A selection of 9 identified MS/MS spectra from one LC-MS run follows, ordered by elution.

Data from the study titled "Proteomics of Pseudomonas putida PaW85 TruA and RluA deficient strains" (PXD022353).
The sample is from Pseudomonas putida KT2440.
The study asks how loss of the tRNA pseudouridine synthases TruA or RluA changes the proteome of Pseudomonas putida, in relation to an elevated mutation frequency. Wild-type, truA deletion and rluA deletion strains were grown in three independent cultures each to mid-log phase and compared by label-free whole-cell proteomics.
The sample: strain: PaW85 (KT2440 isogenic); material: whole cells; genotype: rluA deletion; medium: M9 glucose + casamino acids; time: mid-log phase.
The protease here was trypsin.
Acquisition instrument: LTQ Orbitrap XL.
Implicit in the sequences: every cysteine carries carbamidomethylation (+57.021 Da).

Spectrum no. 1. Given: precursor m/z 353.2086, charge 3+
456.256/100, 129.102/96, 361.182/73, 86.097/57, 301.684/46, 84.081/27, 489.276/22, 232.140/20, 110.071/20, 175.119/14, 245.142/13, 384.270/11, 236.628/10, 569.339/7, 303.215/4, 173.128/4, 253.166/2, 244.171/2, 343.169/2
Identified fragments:
175.119: y1
232.140: y2
361.182: y3
489.276: y4
245.142: y4^2
301.684: y5^2
456.256: b4
569.339: b5
343.169: y3-H2O
236.628: y4-NH3^2
253.166: b2-NH3
84.081: K-NH3 immonium
86.097: L/I immonium
Top candidate: IRADLKEGR
Chance of being right: 99%
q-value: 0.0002
Protein match: Aspartate kinase (PP_4473, Q88EI9)
Species: Pseudomonas putida

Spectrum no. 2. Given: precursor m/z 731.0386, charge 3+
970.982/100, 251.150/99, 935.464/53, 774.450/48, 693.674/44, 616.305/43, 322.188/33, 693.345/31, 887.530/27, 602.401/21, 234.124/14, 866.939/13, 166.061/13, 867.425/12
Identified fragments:
602.401: y5
774.450: y7
887.530: y8
866.939: y15^2
935.464: y16^2
970.982: y17^2
693.345: y18^3
251.150: b2
322.188: b3
693.674: y18^3 isotope
Top candidate: LHAHDEANQCKIGDKVSIR
Chance of being right: 90%
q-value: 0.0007
Protein match: Small ribosomal subunit protein uS17 (rpsQ, Q88QM6)
Species: Pseudomonas putida

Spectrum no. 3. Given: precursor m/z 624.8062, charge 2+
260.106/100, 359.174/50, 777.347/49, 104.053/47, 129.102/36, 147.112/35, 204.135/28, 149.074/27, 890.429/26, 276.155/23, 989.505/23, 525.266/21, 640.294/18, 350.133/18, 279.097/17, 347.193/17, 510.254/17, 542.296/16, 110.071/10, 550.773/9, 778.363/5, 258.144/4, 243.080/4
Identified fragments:
147.112: y1
204.135: y2
640.294: y6
777.347: y7
890.429: y8
989.505: y9
260.106: b2
359.174: b3
129.102: y1-H2O
258.144: y3-NH3
550.773: y10-NH3^2
243.080: b2-NH3
279.097: internal DY
350.133: internal DYA
104.053: M immonium
110.071: H immonium
Top candidate: MQVIHSDYAGK
Chance of being right: 99%
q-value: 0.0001
Protein match: Sodium-cystine symporter (tcyP, Q88CP9)
Species: Pseudomonas putida

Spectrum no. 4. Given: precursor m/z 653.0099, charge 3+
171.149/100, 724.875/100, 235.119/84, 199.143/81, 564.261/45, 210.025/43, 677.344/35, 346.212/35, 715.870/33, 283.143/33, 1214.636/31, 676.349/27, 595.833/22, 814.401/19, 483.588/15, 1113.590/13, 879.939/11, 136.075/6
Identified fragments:
564.261: y6
677.344: y7
814.401: y8
1113.590: y11
1214.636: y12
676.349: y13^2
724.875: y14^2
879.939: y16^2
199.143: b2
346.212: b3
715.870: y14-H2O^2
171.149: a2
235.119: internal PH
136.075: Y immonium
Top candidate: VVFYPHTTVVHIGGESSK
Chance of being right: 99%
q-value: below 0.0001
Protein match: Glycosyl transferase (PP_3135, Q88I66)
Species: Pseudomonas putida

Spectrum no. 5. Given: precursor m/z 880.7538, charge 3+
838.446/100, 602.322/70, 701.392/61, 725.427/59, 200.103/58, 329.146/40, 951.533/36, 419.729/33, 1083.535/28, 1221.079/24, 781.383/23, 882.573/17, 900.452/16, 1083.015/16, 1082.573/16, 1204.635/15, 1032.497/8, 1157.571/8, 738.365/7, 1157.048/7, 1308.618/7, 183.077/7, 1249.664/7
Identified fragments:
602.322: y5
701.392: y6
838.446: y7
419.729: y7^2
951.533: y8
1082.573: y9
900.452: y16^2
1032.497: y18^2
1083.015: y19^2
1221.079: y21^2
200.103: b2
329.146: b3
183.077: b2-NH3
Top candidate: AQEFTTYKDGQSAMMIHVLQGER
Chance of being right: 90%
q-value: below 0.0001
Protein match: Chaperone protein HscA homolog (hscA, Q88PK4)
Species: Pseudomonas putida

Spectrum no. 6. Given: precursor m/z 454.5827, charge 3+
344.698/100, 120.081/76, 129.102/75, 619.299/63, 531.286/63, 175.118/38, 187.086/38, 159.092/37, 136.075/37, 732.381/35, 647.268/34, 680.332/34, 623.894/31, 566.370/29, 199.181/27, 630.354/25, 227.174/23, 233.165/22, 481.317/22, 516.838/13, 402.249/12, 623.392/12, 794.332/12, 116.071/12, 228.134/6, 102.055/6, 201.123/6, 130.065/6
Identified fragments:
175.118: y1
402.249: y3
531.286: y4
630.354: y5
619.299: b4
732.381: b5
102.055: E immonium
120.081: F immonium
159.092: W immonium
Top candidate: RFWELVEQVR
Chance of being right: 99%
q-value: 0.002
Protein match: Ribosome-associated ATPase (rbbA, Q88CH4)
Species: Pseudomonas putida

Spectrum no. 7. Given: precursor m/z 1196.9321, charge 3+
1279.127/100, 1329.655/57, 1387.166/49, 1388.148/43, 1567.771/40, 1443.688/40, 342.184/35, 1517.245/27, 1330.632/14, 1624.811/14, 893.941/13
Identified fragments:
893.941: y15^2
1279.127: y23^2
1329.655: y24^2
1387.166: y25^2
1443.688: y26^2
1517.245: y27^2
1567.771: y28^2
342.184: b3
Top candidate: MPILTFIDTPGAYPGIDAEERNQSEAIAWNLR
Chance of being right: 90%
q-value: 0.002
Protein match: Acetyl-coenzyme A carboxylase carboxyl transferase subunit alpha (accA, Q88MG4)
Species: Pseudomonas putida

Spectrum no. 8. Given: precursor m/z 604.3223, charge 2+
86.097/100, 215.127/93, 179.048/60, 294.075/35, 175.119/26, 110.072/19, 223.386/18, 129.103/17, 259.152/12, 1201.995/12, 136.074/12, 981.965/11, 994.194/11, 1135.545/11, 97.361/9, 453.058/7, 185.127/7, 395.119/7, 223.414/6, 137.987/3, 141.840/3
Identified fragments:
179.048: y1
294.075: y2
395.119: y3
185.127: b2
86.097: L/I immonium
Top candidate: LAAIFLALTDC
Chance of being right: 90%
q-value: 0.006
Protein match: Free methionine-(R)-sulfoxide reductase (msrC, Q88LQ2)
Species: Pseudomonas putida

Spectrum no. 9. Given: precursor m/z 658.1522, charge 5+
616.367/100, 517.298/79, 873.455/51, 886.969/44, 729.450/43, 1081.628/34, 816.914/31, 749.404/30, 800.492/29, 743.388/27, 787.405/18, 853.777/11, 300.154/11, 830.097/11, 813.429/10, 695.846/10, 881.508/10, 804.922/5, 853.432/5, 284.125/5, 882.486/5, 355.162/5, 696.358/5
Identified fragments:
517.298: y5
616.367: y6
729.450: y7
800.492: y8
695.846: b12^2
816.914: b14^2
873.455: b15^2
743.388: b20^3
853.432: b23^3
284.125: internal PEG
300.154: internal EGL
355.162: internal PDAA
Top candidate: CRPEGLEGLLHQLELKPDAAMQALVAEVAK
Chance of being right: 90%
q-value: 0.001
Protein match: Glycosyl transferase, group 2 family protein (PP_1792, Q88LY4)
Species: Pseudomonas putida